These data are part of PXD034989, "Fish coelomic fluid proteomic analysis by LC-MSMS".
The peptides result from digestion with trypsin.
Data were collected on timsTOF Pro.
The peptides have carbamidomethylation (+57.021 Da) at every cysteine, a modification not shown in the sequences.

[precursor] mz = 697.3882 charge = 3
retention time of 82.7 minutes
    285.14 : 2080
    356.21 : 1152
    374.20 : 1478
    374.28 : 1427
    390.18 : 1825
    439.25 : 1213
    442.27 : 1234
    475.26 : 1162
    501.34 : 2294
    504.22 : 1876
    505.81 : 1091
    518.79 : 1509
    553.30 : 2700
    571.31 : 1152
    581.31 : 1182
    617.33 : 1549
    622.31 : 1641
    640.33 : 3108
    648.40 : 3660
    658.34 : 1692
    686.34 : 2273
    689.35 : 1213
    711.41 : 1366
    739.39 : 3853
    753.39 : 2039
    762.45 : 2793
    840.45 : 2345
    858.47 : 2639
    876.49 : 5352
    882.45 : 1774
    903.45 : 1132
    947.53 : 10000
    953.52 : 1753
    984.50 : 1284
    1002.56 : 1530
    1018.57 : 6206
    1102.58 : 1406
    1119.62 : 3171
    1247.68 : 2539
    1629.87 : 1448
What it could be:
#1 EILSQSVTLTAANNFQILK - 99%
PTMs: none; Chemical formula: C93H156N24O30; Matched intensity: 66%; Bond coverage: 11 of 18; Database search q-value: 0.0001; Observed mass: 2089.143 Da; Residues the ladder does not order: E1-L3, S4-Q5, V7-T8, Q16-K19
Fragment assignments: y4 501.34; y5 648.40; y6 762.45; y7 876.49; y8 947.53; y9 1018.57; y10 1119.62; b3 356.21; b5 571.31; b6 658.34; b8 858.47; y10-NH3 1102.58; y15-H2O 1629.87; b5-H2O 553.30; b6-H2O 640.33; b7-H2O 739.39; b8-H2O 840.45; b9-H2O 953.52; int(ILSQ) 442.27; int(NNFQ) 504.22